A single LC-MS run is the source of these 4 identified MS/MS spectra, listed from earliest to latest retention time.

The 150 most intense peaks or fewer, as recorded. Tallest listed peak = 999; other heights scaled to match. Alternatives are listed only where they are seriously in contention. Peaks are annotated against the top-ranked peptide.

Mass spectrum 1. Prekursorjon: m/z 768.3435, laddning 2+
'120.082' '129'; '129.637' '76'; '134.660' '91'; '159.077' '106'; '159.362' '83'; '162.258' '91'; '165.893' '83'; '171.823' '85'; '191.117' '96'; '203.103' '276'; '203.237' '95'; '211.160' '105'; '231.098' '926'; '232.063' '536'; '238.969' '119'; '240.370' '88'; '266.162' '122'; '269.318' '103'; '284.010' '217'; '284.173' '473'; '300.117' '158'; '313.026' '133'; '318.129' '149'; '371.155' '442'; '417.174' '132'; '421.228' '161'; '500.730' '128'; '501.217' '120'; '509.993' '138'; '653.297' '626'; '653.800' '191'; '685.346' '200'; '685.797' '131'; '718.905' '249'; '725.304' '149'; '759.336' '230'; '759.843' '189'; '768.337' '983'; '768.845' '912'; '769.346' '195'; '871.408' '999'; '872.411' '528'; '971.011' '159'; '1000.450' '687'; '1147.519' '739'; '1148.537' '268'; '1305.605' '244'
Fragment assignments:
- 284.173: y2 +HK
- 421.228: y3 +H
- 685.346: y5 +YT
- 871.408: y7 +GE
- 1000.450: y8 +E
- 500.730: y8^2
- 1147.519: y9 +F
- 653.297: y11^2 +SA
- 231.098: b2 +TE
- 318.129: b3 +S
- 266.162: y2-H2O
- 300.117: b3-H2O
- 371.155: b4-H2O
- 203.103: a2
- 759.336: precursor-H2O^2
- 159.077: internal SA
- 120.082: imm(F)
- 653.800: y11^2 isotope
- 759.843: precursor-H2O^2 isotope
- 872.411: y7 isotope
Candidates, best first: {"TESAFEGEYTHHK": "very high, 99%"}
From protein: Methionine-R-sulfoxide reductase B3 (MSRB3, Q8IXL7)
Species: Homo sapiens
Residues whose order the peaks leave open: T1-E2, G7-E8, Y9-T10, H12-K13

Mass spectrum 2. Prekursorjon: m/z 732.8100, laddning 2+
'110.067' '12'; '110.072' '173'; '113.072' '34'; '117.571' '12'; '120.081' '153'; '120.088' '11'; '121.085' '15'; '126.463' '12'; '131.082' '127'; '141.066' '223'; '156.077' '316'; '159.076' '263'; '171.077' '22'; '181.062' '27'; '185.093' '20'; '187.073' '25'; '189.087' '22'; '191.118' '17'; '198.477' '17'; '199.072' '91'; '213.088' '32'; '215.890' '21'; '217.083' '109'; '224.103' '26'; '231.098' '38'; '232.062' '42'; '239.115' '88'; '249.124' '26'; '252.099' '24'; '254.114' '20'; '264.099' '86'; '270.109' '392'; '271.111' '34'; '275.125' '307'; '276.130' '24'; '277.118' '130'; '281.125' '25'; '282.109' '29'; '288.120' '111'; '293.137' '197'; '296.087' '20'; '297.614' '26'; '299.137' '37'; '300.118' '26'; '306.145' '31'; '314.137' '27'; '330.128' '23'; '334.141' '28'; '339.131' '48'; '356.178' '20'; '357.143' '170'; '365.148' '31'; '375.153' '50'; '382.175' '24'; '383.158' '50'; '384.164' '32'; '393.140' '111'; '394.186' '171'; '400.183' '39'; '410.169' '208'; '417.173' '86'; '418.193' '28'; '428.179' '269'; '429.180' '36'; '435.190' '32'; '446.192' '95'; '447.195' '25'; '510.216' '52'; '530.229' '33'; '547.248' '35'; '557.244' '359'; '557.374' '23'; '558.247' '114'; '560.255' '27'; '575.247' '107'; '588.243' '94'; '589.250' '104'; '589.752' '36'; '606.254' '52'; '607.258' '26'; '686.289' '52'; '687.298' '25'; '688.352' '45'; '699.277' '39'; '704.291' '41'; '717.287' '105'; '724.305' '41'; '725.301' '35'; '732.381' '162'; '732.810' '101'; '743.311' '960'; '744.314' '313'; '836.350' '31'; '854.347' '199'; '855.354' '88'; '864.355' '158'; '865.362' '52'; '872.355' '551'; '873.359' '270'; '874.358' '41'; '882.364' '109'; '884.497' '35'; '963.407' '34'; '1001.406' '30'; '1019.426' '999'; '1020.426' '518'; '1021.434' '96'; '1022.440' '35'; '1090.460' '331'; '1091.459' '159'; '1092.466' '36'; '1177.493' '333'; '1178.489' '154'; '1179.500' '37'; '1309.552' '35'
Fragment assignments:
- 156.077: y1 +H
- 293.137: y2 +H
- 394.186: y3 +T
- 557.244: y4 +Y
- 686.289: y5 +E
- 743.311: y6 +G
- 872.355: y7 +E
- 1019.426: y8 +F
- 510.216: y8^2
- 1090.460: y9 +A
- 1177.493: y10 +S
- 589.250: y10^2
- 704.291: y12^2 +TE
- 159.076: b2 +GT
- 288.120: b3 +E
- 375.153: b4 +S
- 446.192: b5 +A
- 1309.552: b12
- 275.125: y2-H2O
- 854.347: y7-H2O
- 1001.406: y8-H2O
- 141.066: b2-H2O
- 270.109: b3-H2O
- 357.143: b4-H2O
- 428.179: b5-H2O
- 575.247: b6-H2O
- 131.082: a2
- 418.193: a5
- 732.810: precursor^2
- 187.073: internal EG
- 189.087: internal ES-CO
- 199.072: internal ES-H2O
- 213.088: internal TE-H2O
- 217.083: internal ES
- 231.098: internal TE
- 239.115: internal TH
- 249.124: internal FE-CO
- 277.118: internal FE
- 306.145: internal SAF
- 334.141: internal FEG
- 435.190: internal ESAF
- 110.072: imm(H)
- 120.081: imm(F)
- 121.085: imm(F) isotope
- 271.111: b3-H2O isotope
- 276.130: y2-H2O isotope
- 429.180: b5-H2O isotope
- 447.195: b5 isotope
- 558.247: y4 isotope
- 589.752: y10^2 isotope
- 687.298: y5 isotope
- 744.314: y6 isotope
- 855.354: y7-H2O isotope
- 873.359: y7 isotope
- 874.358: y7 2nd isotope
- 1020.426: y8 isotope
- 1021.434: y8 2nd isotope
- 1022.440: y8 3rd isotope
- 1091.459: y9 isotope
- 1092.466: y9 2nd isotope
- 1178.489: y10 isotope
- 1179.500: y10 2nd isotope
Candidates, best first: {"GTESAFEGEYTHH": "very high, 99%"}
From protein: Methionine-R-sulfoxide reductase B3 (MSRB3, Q8IXL7)
Species: Homo sapiens
Residues whose order the peaks leave open: none

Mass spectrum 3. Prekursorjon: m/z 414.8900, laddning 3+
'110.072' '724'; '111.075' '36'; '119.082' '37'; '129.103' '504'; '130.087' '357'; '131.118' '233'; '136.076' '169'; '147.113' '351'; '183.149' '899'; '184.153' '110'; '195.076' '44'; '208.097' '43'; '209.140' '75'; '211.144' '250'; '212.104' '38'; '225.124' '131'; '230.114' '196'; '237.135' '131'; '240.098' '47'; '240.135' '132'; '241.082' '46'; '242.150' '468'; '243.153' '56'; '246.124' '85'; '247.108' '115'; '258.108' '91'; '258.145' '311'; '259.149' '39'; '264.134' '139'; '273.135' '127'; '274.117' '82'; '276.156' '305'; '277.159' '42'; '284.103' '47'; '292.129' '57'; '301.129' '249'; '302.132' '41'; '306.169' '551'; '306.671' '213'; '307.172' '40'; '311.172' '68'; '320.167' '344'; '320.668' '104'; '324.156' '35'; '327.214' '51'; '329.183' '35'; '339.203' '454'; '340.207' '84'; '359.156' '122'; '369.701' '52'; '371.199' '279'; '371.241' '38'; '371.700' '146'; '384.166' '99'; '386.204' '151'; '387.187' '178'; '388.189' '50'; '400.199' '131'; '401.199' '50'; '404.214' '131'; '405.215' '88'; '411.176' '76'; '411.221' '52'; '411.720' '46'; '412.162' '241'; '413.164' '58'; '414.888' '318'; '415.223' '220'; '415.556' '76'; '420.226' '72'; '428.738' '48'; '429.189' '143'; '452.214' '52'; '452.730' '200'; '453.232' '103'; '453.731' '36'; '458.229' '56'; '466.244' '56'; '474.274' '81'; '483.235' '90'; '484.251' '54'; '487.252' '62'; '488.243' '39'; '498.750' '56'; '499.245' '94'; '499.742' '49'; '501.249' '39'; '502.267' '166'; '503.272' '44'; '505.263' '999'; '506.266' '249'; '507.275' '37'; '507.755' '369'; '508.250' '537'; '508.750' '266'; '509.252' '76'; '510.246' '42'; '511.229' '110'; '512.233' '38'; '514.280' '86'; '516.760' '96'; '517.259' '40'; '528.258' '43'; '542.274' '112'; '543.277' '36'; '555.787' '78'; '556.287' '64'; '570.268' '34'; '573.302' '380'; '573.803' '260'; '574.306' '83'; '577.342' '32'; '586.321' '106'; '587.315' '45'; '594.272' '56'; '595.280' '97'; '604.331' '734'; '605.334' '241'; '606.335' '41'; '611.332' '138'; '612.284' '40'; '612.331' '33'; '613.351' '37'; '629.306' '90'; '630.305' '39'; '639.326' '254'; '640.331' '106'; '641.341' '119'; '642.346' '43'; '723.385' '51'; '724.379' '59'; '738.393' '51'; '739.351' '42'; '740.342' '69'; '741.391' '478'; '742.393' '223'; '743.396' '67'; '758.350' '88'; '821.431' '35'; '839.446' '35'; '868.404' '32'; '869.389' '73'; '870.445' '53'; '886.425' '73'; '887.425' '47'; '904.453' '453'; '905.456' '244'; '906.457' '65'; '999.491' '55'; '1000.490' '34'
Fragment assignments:
- 147.113: y1 +K
- 276.156: y2 +E
- 404.214: y3 +Q
- 505.263: y4 +T
- 604.331: y5 +V
- 741.391: y6 +H
- 371.199: y6^2
- 904.453: y7 +Y
- 452.730: y7^2
- 516.760: y8^2 +Q
- 573.302: y9^2 +L
- 211.144: b2 +PL
- 339.203: b3 +Q
- 502.267: b4 +Y
- 639.326: b5 +H
- 320.167: b5^2
- 738.393: b6 +V
- 369.701: b6^2
- 839.446: b7 +T
- 420.226: b7^2
- 484.251: b8^2 +Q
- 129.103: y1-H2O
- 130.087: y1-NH3
- 258.145: y2-H2O
- 386.204: y3-H2O
- 387.187: y3-NH3
- 487.252: y4-H2O
- 586.321: y5-H2O
- 723.385: y6-H2O
- 507.755: y8-H2O^2
- 508.250: y8-NH3^2
- 821.431: b7-H2O
- 411.221: b7-H2O^2
- 183.149: a2
- 474.274: a4
- 611.332: a5
- 414.888: precursor^3
- 209.140: internal HV-CO
- 212.104: internal TQ-H2O
- 230.114: internal TQ
- 237.135: internal HV
- 240.098: internal QE-H2O
- 242.150: internal LQ
- 258.108: internal QE
- 264.134: internal QY-CO
- 273.135: internal YH-CO
- 292.129: internal QY
- 301.129: internal YH
- 311.172: internal VTQ-H2O
- 329.183: internal VTQ
- 359.156: internal TQE
- 400.199: internal YHV
- 405.215: internal LQY
- 429.189: internal QYH
- 466.244: internal HVTQ
- 501.249: internal YHVT
- 528.258: internal QYHV
- 542.274: internal LQYH
- 110.072: imm(H)
- 136.076: imm(Y)
- 111.075: imm(H) isotope
- 184.153: a2 isotope
- 243.153: internal LQ isotope
- 259.149: y2-H2O isotope
- 277.159: y2 isotope
- 302.132: internal YH isotope
- 320.668: b5^2 isotope
- 340.207: b3 isotope
- 371.700: y6^2 isotope
- 388.189: y3-NH3 isotope
- 401.199: internal YHV isotope
- 411.720: b7-H2O^2 isotope
- 415.223: precursor^3 isotope
- 415.556: precursor^3 2nd isotope
- 453.232: y7^2 isotope
- 453.731: y7^2 2nd isotope
- 503.272: b4 isotope
- 506.266: y4 isotope
- 507.275: y4 2nd isotope
- 508.750: y8-NH3^2 isotope
- 509.252: y8-NH3^2 2nd isotope
- 517.259: y8^2 isotope
- 543.277: internal LQYH isotope
- 573.803: y9^2 isotope
- 574.306: y9^2 2nd isotope
- 605.334: y5 isotope
- 606.335: y5 2nd isotope
- 612.331: a5 isotope
- 640.331: b5 isotope
- 742.393: y6 isotope
- 743.396: y6 2nd isotope
- 905.456: y7 isotope
- 906.457: y7 2nd isotope
Candidates, best first: {"PLQYHVTQEK": "very high, 99%"}
From protein: Methionine-R-sulfoxide reductase B3 (MSRB3, Q8IXL7)
Species: Homo sapiens
Residues whose order the peaks leave open: none

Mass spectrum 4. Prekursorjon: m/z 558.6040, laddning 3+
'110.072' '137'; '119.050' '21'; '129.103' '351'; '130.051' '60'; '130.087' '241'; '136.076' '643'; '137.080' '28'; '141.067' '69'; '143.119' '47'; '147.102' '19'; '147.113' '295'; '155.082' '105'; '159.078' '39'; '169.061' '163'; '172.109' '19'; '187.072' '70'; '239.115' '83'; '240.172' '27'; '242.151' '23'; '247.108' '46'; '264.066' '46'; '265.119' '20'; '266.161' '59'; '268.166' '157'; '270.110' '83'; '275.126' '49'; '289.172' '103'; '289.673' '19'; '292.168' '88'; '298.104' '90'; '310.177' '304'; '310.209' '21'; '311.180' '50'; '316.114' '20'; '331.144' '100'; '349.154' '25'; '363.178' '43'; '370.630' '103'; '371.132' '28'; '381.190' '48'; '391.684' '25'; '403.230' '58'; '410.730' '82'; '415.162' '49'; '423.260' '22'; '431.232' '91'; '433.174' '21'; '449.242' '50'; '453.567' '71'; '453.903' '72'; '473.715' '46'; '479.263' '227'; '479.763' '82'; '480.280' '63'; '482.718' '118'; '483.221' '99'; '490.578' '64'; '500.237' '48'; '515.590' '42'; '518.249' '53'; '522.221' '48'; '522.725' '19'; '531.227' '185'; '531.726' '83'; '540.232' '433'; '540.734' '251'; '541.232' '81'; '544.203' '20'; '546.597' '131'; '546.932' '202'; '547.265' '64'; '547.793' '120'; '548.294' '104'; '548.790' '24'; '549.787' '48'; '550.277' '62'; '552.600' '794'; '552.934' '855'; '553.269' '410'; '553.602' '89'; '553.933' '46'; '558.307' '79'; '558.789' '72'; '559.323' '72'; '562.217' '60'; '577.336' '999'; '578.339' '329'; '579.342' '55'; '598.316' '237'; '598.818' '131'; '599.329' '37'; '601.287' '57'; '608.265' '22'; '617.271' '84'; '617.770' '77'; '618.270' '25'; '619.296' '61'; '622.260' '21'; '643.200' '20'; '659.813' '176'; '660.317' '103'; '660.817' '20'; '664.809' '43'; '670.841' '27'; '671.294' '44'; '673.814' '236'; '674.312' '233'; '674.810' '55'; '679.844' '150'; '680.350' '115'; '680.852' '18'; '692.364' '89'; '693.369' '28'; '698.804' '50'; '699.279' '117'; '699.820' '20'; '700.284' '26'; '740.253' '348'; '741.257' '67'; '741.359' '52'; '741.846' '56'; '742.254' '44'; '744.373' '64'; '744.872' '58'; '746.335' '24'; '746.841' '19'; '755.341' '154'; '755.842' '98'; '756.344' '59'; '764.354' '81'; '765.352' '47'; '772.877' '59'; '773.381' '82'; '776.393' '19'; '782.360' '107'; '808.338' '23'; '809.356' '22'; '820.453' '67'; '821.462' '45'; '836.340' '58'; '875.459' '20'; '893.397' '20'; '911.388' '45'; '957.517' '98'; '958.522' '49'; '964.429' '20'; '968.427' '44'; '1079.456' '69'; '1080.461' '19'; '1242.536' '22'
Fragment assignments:
- 147.113: y1 +K
- 310.177: y2 +Y
- 423.260: y3 +I
- 480.280: y4 +G
- 577.336: y5 +P
- 289.172: y5^2
- 692.364: y6 +D
- 820.453: y7 +K
- 410.730: y7^2
- 957.517: y8 +H
- 479.263: y8^2
- 547.793: y9^2 +H
- 598.316: y10^2 +T
- 679.844: y11^2 +Y
- 453.567: y11^3
- 744.373: y12^2 +E
- 772.877: y13^2 +G
- 515.590: y13^3
- 187.072: b2 +EG
- 316.114: b3 +E
- 764.354: b13^2
- 129.103: y1-H2O
- 130.087: y1-NH3
- 292.168: y2-H2O
- 670.841: y11-H2O^2
- 169.061: b2-H2O
- 298.104: b3-H2O
- 562.217: b5-H2O
- 699.279: b6-H2O
- 836.340: b7-H2O
- 964.429: b8-H2O
- 482.718: b8-H2O^2
- 1079.456: b9-H2O
- 540.232: b9-H2O^2
- 617.271: b11-H2O^2
- 673.814: b12-H2O^2
- 755.341: b13-H2O^2
- 159.078: a2
- 552.600: precursor-H2O^3
- 155.082: internal PG
- 239.115: internal TH
- 247.108: internal YT-H2O
- 265.119: internal YT
- 266.161: internal HK
- 268.166: internal PGI
- 270.110: internal DPG
- 275.126: internal HH
- 381.190: internal HKD
- 431.232: internal PGIY
- 518.249: internal HHKD
- 110.072: imm(H)
- 136.076: imm(Y)
- 137.080: imm(Y) isotope
- 289.673: y5^2 isotope
- 311.180: y2 isotope
- 453.903: y11^3 isotope
- 479.763: y8^2 isotope
- 483.221: b8-H2O^2 isotope
- 540.734: b9-H2O^2 isotope
- 541.232: b9-H2O^2 2nd isotope
- 548.294: y9^2 isotope
- 548.790: y9^2 2nd isotope
- 552.934: precursor-H2O^3 isotope
- 553.269: precursor-H2O^3 2nd isotope
- 553.602: precursor-H2O^3 3rd isotope
- 578.339: y5 isotope
- 579.342: y5 2nd isotope
- 598.818: y10^2 isotope
- 617.770: b11-H2O^2 isotope
- 618.270: b11-H2O^2 2nd isotope
- 674.312: b12-H2O^2 isotope
- 674.810: b12-H2O^2 2nd isotope
- 680.350: y11^2 isotope
- 680.852: y11^2 2nd isotope
- 693.369: y6 isotope
- 700.284: b6-H2O isotope
- 744.872: y12^2 isotope
- 755.842: b13-H2O^2 isotope
- 756.344: b13-H2O^2 2nd isotope
- 773.381: y13^2 isotope
- 821.462: y7 isotope
- 958.522: y8 isotope
- 1080.461: b9-H2O isotope
Candidates, best first: {"EGEYTHHKDPGIYK": "very high, 99%"}
From protein: Methionine-R-sulfoxide reductase B3 (MSRB3, Q8IXL7)
Species: Homo sapiens
Residues whose order the peaks leave open: none

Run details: The sample derives from Homo sapiens. Note that fragmentation was by HCD.